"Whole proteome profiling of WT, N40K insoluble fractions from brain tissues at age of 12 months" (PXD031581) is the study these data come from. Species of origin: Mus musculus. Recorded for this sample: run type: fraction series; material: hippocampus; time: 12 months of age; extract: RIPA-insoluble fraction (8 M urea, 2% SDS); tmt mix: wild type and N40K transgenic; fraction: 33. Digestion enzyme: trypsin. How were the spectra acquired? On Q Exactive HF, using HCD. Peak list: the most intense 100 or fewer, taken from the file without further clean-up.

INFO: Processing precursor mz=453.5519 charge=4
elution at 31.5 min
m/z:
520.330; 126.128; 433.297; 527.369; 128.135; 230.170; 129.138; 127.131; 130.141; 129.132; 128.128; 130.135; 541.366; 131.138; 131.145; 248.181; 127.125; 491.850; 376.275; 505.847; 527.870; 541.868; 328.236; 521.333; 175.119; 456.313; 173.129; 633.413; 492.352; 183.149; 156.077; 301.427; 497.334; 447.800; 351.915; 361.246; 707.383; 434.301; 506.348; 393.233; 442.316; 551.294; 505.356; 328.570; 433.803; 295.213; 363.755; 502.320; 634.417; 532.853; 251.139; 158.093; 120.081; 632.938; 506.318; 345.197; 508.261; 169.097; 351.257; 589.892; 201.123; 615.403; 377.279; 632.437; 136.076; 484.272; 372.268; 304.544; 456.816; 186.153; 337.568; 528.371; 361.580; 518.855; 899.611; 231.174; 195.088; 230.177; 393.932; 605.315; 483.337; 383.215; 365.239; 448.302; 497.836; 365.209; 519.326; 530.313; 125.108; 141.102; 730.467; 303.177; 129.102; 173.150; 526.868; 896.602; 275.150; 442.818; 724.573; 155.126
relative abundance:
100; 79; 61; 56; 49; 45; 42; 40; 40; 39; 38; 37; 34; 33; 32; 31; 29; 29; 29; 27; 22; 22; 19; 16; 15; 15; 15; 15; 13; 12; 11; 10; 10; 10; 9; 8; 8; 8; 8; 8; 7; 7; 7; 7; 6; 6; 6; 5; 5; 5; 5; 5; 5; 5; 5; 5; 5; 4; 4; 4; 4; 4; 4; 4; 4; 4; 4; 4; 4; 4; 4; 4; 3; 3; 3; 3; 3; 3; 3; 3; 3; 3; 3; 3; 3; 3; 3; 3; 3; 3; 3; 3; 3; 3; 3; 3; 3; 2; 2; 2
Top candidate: [+229.1629]-K[+229.1629]RPAVAPLSGK[+229.1629] 0.99
Modifications: a TMT 6/10/11-plex tag on the N-terminus, a TMT 6/10/11-plex tag on K1 and a TMT 6/10/11-plex tag on K11 | Monoisotopic mass: 1810.1761 Da | Bond coverage: 8 of 10 | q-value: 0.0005 | From protein: [F-actin]-monooxygenase MICAL3 (Mical3, Q8CJ19) | Organism: Mus musculus
What each peak is:
- y3, 520.330
- tag reporter, 126.128
- y2, 433.297
- tag reporter, 128.135
- whole tag, 230.170
- tag reporter, 129.138
- tag reporter, 127.131
- tag reporter, 130.141
- tag reporter, 129.132
- tag reporter, 128.128
- tag reporter, 130.135
- b6^2, 541.366
- tag reporter, 131.138
- tag reporter, 131.145
- tag reporter, 127.125
- y1, 376.275
- b5^2, 505.847
- b6^2+i, 541.868
- y3+i, 521.333
- b4^2, 456.313
- LS-CO internal, 173.129
- y4, 633.413
- b5-NH3^2, 497.334
- b4-NH3^2, 447.800
- b6^3, 361.246
- y2+i, 434.301
- b5^2+i, 506.348
- b2-NH3^2, 363.755
- y3-H2O, 502.320
- y4+i, 634.417
- b6-NH3^2, 532.853
- PA internal, 169.097
- b7^2, 589.892
- LS internal, 201.123
- y4-H2O, 615.403
- y1+i, 377.279
- b2^2, 372.268
- b4^3, 304.544
- b4^2+i, 456.816
- b5^3, 337.568
- b6^3+i, 361.580
- whole tag+i, 231.174
- b4-NH3^2+i, 448.302
- b5-NH3^2+i, 497.836
- PA-CO internal, 141.102
- y5, 730.467